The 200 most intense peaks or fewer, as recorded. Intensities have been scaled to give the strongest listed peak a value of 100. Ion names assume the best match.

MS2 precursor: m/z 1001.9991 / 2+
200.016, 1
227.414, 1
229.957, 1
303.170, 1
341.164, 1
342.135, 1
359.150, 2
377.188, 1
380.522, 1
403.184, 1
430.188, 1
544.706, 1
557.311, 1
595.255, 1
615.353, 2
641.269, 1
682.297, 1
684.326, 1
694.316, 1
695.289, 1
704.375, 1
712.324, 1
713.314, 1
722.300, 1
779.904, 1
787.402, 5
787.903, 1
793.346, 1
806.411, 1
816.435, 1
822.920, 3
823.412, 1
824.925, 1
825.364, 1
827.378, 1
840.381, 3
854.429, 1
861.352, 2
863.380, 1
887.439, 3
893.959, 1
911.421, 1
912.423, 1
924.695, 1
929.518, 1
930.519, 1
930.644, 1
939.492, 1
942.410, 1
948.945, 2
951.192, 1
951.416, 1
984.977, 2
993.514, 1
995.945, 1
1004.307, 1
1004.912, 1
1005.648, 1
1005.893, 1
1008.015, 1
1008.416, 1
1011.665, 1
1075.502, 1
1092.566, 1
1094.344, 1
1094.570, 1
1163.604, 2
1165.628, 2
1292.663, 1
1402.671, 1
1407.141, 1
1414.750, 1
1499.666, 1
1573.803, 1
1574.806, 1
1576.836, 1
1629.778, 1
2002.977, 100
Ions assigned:
y(3) +GAR	303.170
y(7)	615.353
y(9) +NS	816.435
y(10) +L	929.518
y(11) +Y	1092.566
y(12) +A	1163.604
y(16)	1573.803
y(16)^2	787.402
y(17)^2 +A	822.920
y(18)^2 +E	887.439
b(3) +TQE	359.150
b(4) +A	430.188
b(7) +PNA	712.324
b(8) +Q	840.381
b(9) +A	911.421
b(16)	1629.778
b(7)-H2O	694.316
b(7)-NH3	695.289
b(15)-NH3	1499.666
a(7)	684.326
precursor	2002.977
y(16)^2 isotope	787.903
y(10) isotope	930.519
y(16) isotope	1574.806
Proposed peptides:
- TQEAPNAQAYLNSGAIAGAR (good, 90%)
Mods: none
Formula: C84H135N27O30
Calculated monoisotopic mass: 2001.9868 Da
Cleavages seen: 11 of 19
Neutral mass: 2001.984 Da
Order taken from the database: T1-Q2, P5-A7, N12-S13, G14-I16, G18-R20

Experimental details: Origin (species): Periconia digitata. Sample details: strain: Y3 (CNCM I-4278); material: mycelium. Digestion: trypsin. Instrument used: timsTOF Pro.